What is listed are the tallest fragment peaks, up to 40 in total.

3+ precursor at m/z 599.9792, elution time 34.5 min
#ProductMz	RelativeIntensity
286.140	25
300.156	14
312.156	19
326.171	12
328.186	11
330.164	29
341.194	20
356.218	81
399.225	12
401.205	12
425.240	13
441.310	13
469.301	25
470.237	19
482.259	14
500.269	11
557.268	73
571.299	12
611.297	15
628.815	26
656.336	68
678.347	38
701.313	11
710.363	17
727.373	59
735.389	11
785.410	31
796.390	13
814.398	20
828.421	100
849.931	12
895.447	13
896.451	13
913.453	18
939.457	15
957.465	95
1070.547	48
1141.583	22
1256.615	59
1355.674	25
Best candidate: VETLVDALETAVSEGHK - almost certain
Molecular formula: C77H128N20O29 | Explained intensity: 75% | Bond coverage: 14 of 16 | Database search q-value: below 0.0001 | Source protein: SNF2/helicase domain protein (MXAN_2859, Q1D8F3) | Protein positions: 839-855 | Observed mass: 1796.916 Da | Stretches of unproven order: G15-K17
Peak labels: 286.14 -> internal-VDA; 300.16 -> internal-DAL; 312.16 -> b3-H2O+; 328.19 -> internal-LVD; 330.16 -> b3+; 341.19 -> y3+; 399.23 -> internal-LVDA; 401.21 -> internal-ETAV; 425.24 -> b4-H2O+; 470.24 -> y4+; 557.27 -> y5+; 571.30 -> y11++; 628.82 -> y12++; 656.34 -> y6+; 678.35 -> y13++; 727.37 -> y7+; 785.41 -> y15++; 828.42 -> y8+; 849.93 -> y16++; 939.46 -> y9-H2O+; 957.47 -> y9+; 1070.55 -> y10+; 1141.58 -> y11+; 1256.62 -> y12+; 1355.67 -> y13+

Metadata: The material is from Myxococcus xanthus DK 1622. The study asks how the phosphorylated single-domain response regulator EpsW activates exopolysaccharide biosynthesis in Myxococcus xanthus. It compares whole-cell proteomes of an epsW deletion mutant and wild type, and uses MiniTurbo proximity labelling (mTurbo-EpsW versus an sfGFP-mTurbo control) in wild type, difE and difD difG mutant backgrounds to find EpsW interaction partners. Conditions of this sample: strain: DK1622 background; material: cells. The protease here was trypsin. Instrument and fragmentation method: Orbitrap Exploris 480, HCD.